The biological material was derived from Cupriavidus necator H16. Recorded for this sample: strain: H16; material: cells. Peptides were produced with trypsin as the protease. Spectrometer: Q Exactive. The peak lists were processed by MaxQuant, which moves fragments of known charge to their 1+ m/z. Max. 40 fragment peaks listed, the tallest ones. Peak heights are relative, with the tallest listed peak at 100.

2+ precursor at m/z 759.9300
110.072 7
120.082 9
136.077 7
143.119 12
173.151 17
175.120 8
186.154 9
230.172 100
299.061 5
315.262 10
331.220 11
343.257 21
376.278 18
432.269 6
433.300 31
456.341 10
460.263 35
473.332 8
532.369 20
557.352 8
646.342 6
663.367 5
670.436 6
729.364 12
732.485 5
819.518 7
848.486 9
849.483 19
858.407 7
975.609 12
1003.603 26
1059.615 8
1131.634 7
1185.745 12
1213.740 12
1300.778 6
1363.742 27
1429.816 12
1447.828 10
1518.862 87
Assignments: y7 = 1059.615 | b1 = 331.220 | b2 = 460.263 | b3 = 646.342 | b4 = 1003.603 | b6 = 1213.740 | b7 = 1300.778 | b8 = 1429.816 | a2 = 432.269 | a4 = 975.609 | a6 = 1185.745 | precursor = 1518.862 | intact tag = 230.172
Sequence: [TMT6plex]-TEWK[TMT6plex]PLSEA (confident)
Modifications: a TMT 6/10/11-plex tag on the N-terminus and a TMT 6/10/11-plex tag on K4
Formula: C64[13C]8H113N13[15N]2O20
Explained intensity: 52%
Bonds covered: 7 of 8
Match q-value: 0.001
Source protein: Catalase-peroxidase (katG, Q0K815)
Location: 676-684
Species: Cupriavidus necator
Observed mass: 1517.845 Da
Cleavage: one end was not made by the enzyme
Order not fixed by the main ion series: P5-L6